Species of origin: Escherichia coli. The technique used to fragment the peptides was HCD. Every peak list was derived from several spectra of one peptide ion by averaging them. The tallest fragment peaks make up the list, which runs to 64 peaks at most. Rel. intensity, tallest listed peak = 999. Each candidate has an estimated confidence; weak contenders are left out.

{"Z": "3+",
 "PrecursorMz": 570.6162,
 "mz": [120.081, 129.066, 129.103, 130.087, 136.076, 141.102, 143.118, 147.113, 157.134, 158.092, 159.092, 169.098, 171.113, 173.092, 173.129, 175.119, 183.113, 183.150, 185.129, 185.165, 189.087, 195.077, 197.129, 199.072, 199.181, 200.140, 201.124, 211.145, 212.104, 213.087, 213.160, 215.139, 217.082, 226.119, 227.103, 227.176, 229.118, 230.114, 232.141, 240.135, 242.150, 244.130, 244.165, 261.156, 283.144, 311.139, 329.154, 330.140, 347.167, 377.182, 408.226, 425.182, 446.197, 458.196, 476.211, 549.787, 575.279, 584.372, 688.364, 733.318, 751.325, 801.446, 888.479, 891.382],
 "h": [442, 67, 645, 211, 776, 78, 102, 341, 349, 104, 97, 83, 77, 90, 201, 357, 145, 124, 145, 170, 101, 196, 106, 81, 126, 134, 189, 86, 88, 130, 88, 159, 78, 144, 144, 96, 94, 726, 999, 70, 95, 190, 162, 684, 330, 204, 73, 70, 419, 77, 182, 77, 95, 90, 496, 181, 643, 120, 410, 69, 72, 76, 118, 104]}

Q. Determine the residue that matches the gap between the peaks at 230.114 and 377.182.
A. Delta = 147.068; match: phenylalanine (F) (residue mass 147.068).

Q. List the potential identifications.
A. TQFTGDTASLLVEN(deam)GR (almost certain)

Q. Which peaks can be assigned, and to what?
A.
| m/z | ion |
|---|---|
| 120.081 | imm(F) |
| 158.092 | y1-NH3 |
| 173.092 | internal-TA |
| 173.129 | internal-SL-CO |
| 175.119 | y1 |
| 183.113 | internal-SL-H2O |
| 185.165 | internal-LV-CO |
| 189.087 | internal-DT-CO |
| 199.072 | internal-DT-H2O |
| 199.181 | internal-LL-CO |
| 201.124 | internal-SL |
| 212.104 | b2-H2O |
| 213.087 | b2-NH3 |
| 213.160 | internal-LV |
| 217.082 | internal-DT |
| 227.176 | internal-LL |
| 229.118 | internal-VE |
| 230.114 | b2 |
| 232.141 | y2 |
| 329.154 | y3-H2O |
| 330.140 | y3-NH3 |
| 347.167 | y3 |
| 377.182 | b3 |
| 458.196 | y4-H2O |
| 476.211 | y4 |
| 575.279 | y5 |
| 688.364 | y6 |
| 733.318 | b7-H2O |
| 751.325 | b7 |
| 801.446 | y7 |
| 888.479 | y8 |
| 891.382 | b9-H2O |

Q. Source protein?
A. Outer membrane protein assembly factor BamC (bamC, P0A903), residues 97 to 112.